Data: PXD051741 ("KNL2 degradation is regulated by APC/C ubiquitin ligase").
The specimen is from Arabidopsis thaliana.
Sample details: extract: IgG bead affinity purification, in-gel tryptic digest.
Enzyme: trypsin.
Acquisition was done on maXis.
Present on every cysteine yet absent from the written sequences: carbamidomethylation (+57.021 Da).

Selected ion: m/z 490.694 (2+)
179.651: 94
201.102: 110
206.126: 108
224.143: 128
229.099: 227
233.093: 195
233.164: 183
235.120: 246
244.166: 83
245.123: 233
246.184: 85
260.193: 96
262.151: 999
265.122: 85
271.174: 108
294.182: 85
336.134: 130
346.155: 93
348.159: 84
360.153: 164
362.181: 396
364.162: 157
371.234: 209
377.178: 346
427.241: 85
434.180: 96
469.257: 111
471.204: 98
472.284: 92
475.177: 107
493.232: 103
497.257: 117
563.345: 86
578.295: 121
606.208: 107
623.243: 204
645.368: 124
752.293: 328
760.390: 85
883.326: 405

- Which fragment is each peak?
  262.151 -> y2 +SR | 377.178 -> y3 +D | 623.243 -> y5 +MD | 752.293 -> y6 +E | 883.326 -> y7 +M | 229.099 -> b2 +PM | 245.123 -> y2-NH3 | 360.153 -> y3-NH3 | 475.177 -> y4-NH3 | 201.102 -> a2

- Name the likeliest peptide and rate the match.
  PMEMDDSR
Chance of being right: 0.99
Other possibilities: none

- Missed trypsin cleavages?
  None present.

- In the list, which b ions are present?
  b2.

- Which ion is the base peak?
  The peak at m/z 262.151 is the ion y2, which here means the last 2 residues (SR), charge 1+.

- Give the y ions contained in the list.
  y2, y3, y5, y6 and y7.